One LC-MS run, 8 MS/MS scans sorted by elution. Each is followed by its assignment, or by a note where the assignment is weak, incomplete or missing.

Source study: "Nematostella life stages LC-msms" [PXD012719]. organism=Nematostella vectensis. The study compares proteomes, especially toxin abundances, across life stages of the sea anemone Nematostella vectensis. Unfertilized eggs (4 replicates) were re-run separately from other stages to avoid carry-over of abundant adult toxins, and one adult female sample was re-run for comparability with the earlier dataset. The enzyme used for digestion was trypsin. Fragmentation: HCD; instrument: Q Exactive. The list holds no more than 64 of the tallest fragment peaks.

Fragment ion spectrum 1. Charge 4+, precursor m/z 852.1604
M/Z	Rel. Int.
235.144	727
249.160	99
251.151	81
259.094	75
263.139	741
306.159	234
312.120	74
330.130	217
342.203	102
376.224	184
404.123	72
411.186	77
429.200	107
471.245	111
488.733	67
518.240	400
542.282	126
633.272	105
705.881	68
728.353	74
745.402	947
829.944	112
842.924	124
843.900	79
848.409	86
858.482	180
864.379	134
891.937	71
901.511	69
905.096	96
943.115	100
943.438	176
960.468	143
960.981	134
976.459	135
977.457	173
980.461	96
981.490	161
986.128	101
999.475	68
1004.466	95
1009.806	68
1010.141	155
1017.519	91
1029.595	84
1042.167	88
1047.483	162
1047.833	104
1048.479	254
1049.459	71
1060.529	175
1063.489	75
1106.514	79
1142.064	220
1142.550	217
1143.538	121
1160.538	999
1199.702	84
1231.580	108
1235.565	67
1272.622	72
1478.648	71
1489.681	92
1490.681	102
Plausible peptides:
* VYLAEN[+0.9840]GNC[+57.0215]VYSLHDQETLNSHLPVTC[+57.0215]LR as its M+2 isotope [0.50]
* VYLAENGNC[+57.0215]VYSLHDQETLNSHLPVTC[+57.0215]LR as its M+3 isotope [0.30]
* VYLAENGN[+0.9840]C[+57.0215]VYSLHDQETLNSHLPVTC[+57.0215]LR as its M+2 isotope [0.10]
The extra dalton could be deamidation or an isotope peak.
Taxon: Nematostella vectensis; Precursor neutral mass: 3404.612 Da (M+2 peak)
Peak assignments (first sequence): a2 = 235.144 | b2 = 263.139 | b3 = 376.224 | internal LAEN[+0.9840] = 429.200 | y12^2 = 705.881 | y6 = 745.402 | y7 = 858.482 | y15^2 = 891.937 | y23^3 = 905.096 | y24^3 = 943.438 | y16^2 = 960.468 | b26^3 = 986.128 | y26^3 = 1010.141 | y27^3 = 1047.833 | y18^2 = 1060.529 | y19^2 = 1142.064

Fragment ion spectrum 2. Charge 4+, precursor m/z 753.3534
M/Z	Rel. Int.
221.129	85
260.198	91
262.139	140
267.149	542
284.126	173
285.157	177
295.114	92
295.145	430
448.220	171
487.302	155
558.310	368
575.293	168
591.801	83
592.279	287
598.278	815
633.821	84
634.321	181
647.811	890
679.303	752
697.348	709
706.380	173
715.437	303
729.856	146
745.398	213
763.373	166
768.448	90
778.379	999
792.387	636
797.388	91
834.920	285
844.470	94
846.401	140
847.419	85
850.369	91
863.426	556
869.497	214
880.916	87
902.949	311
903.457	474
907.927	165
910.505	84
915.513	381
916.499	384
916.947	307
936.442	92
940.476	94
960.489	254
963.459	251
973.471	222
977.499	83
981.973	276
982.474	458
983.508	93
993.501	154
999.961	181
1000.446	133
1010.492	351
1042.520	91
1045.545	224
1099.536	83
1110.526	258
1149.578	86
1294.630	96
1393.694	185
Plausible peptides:
* SLTGHNHFVSDVVMSSDGQFALSGSWDK as its M+2 isotope [0.90]
Taxon: Nematostella vectensis; Precursor neutral mass: 3009.384 Da (M+2 peak)
Peak assignments: y2 = 262.139 | y3 = 448.220 | y5 = 592.279 | b11^2 = 598.278 | b12^2 = 647.811 | y6 = 679.303 | b13^2 = 697.348 | y7 = 792.387 | b15-H2O^2 = 797.388 | y8-NH3 = 846.401 | y8 = 863.426 | b9 = 993.501 | b19^2 = 999.961 | y9 = 1010.492 | b12 = 1294.630 | b13 = 1393.694

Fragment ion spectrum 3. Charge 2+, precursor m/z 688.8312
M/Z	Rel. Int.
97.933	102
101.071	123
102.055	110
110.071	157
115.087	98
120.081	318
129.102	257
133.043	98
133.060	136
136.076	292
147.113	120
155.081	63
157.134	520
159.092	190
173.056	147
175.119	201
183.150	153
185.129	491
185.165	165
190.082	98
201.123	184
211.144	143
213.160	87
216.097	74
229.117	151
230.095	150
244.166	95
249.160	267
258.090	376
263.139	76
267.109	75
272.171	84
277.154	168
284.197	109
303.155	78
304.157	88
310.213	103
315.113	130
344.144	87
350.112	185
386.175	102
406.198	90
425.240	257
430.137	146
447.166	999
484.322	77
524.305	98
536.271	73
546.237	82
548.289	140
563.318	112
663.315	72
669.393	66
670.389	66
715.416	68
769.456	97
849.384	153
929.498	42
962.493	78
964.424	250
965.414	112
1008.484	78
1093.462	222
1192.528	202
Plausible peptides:
* AIVEDWDLMER [0.99]
Precursor neutral mass: 1375.648 Da
Peak assignments: Imm-E = 102.055 | a2 = 157.134 | Imm-W = 159.092 | y1 = 175.119 | b2 = 185.129 | b3 = 284.197 | y2 = 304.157 | internal VED = 344.144 | internal WDLM = 546.237 | y4 = 548.289 | y5 = 663.315 | y6 = 849.384 | y7 = 964.424 | y8 = 1093.462 | y9 = 1192.528

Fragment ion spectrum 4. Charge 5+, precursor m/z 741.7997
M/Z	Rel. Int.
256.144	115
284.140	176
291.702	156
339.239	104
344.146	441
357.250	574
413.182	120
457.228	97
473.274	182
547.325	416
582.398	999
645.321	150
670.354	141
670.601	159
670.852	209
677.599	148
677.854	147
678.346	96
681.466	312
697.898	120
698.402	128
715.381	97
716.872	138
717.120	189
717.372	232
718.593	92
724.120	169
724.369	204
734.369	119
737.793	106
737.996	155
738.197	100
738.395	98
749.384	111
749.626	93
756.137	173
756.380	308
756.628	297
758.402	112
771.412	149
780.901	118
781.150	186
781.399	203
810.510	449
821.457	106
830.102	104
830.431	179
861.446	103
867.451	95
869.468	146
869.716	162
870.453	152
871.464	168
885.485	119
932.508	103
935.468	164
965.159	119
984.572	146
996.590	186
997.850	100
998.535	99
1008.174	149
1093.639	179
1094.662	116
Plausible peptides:
* DLDLKKPIYQSTC[+57.0215]LYGHFKPGFPWEVPKPLK as its M+3 isotope [0.90]
Taxon: Nematostella vectensis; Precursor neutral mass: 3703.962 Da (M+3 peak)
Peak assignments: y5^2 = 291.702 | y3-H2O = 339.239 | b3 = 344.146 | y3 = 357.250 | internal PWE = 413.182 | b4 = 457.228 | y9^2 = 547.325 | y5 = 582.398 | b17^3 = 678.346 | y6 = 681.466 | y12^2 = 697.898 | y12^2 M+1 = 698.402 | precursor-NH3^5 = 737.793 | precursor-NH3^5 M+1 = 737.996 | precursor-NH3^5 M+2 = 738.197 | precursor-NH3^5 M+3 = 738.395 | y7 = 810.510 | y21^3 = 830.102 | y21^3 M+1 = 830.431 | b22^3 = 870.453 | y8 = 996.590 | y9 = 1093.639

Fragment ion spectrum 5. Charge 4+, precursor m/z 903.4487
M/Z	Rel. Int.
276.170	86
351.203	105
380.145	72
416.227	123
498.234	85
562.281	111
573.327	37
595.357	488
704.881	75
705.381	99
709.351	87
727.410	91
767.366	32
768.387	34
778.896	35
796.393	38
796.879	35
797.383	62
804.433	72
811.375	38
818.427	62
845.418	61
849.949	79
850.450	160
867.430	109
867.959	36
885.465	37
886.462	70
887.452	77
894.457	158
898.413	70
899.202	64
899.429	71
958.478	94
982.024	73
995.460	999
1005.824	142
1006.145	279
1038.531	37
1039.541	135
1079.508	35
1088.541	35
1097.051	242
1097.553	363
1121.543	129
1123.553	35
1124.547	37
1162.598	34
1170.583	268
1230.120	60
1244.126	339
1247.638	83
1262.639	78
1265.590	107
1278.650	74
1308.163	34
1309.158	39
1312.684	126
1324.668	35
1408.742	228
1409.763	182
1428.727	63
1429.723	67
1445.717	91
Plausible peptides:
* LLRPDPTTRPTMQQVLDDDFFKPSSGYMPTR as its M+1 isotope [0.90]
Taxon: Nematostella vectensis; Precursor neutral mass: 3609.766 Da (M+1 peak)
Peak assignments: y2 = 276.170 | y9^2 = 498.234 | y10^2 = 562.281 | b5 = 595.357 | y12^2 = 709.351 | y7 = 811.375 | b14^2 = 818.427 | b15^2 = 867.959 | y8 = 898.413 | b17^2 = 982.024 | y9 = 995.460 | y26^3 = 1005.824 | b18^2 = 1039.541 | b19-NH3^2 = 1088.541 | b19^2 = 1097.051 | b19^2 M+1 = 1097.553 | y10 = 1123.553 | y10 M+1 = 1124.547 | b20^2 = 1170.583 | b21^2 = 1244.126 | b22^2 = 1308.163

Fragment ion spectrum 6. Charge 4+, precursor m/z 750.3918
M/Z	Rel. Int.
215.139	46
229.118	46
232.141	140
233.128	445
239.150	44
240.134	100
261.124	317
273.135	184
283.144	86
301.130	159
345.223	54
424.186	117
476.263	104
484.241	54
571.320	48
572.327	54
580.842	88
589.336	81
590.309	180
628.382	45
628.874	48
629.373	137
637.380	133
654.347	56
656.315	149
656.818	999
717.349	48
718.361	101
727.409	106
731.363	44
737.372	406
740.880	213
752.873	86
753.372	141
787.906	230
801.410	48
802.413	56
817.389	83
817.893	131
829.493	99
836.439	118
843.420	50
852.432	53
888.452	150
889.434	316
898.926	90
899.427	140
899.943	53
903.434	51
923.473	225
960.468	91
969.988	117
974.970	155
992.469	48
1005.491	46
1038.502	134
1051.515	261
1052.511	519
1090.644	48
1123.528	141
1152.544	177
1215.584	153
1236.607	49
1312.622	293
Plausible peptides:
* QKPKPVNIPSALLSNEENDSVFNMLGR as its M+1 isotope [0.85]
Precursor neutral mass: 2997.538 Da (M+1 peak)
Peak assignments: y2 = 232.141 | b2-H2O = 239.150 | b2-NH3 = 240.134 | y3 = 345.223 | y4 = 476.263 | b11-NH3^2 = 572.327 | b11^2 = 580.842 | y5 = 590.309 | b12-H2O^2 = 628.382 | b12-NH3^2 = 628.874 | b12-NH3^2 M+1 = 629.373 | b12^2 = 637.380 | y6 = 737.372 | y7 = 836.439 | y8 = 923.473 | y9 = 1038.502 | y10 = 1152.544

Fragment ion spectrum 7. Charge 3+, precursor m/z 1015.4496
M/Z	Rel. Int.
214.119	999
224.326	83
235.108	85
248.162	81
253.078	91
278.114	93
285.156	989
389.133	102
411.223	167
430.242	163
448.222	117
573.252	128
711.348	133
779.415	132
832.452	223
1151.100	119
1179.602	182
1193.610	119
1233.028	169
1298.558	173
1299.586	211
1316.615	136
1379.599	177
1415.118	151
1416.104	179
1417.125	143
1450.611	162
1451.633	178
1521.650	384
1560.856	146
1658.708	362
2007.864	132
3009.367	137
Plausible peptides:
* NVAYMVDEIWYHAGDTSTDYNWYTK as its M+2 isotope [0.90]
Taxon: Nematostella vectensis; Precursor neutral mass: 3043.327 Da (M+2 peak)
Peak assignments: b2 = 214.119 | internal AY = 235.108 | y2 = 248.162 | internal YN = 278.114 | b3 = 285.156 | y3 = 411.223 | b4 = 448.222 | y5 = 711.348 | y22^2 = 1379.599 | y23^2 = 1415.118 | y12 = 1450.611 | y13 = 1521.650 | y14 = 1658.708 | y16 = 2007.864

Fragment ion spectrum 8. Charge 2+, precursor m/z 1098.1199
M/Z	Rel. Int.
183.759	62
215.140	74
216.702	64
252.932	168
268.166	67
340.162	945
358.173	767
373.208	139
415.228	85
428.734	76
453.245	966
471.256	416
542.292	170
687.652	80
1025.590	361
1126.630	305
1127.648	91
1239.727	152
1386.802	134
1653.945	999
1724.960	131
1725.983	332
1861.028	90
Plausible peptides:
* [+43.0058]-VNTIAPGLFLTPLLESLPEK [0.40]
Precursor neutral mass: 2194.225 Da
Peak assignments: internal TI = 215.140 | internal PGL = 268.166 | b3-H2O = 340.162 | b3 = 358.173 | y3 = 373.208 | b4-H2O = 453.245 | b4 = 471.256 | b5 = 542.292 | y9 = 1025.590 | y10 = 1126.630 | y11 = 1239.727 | y12 = 1386.802 | y15 = 1653.945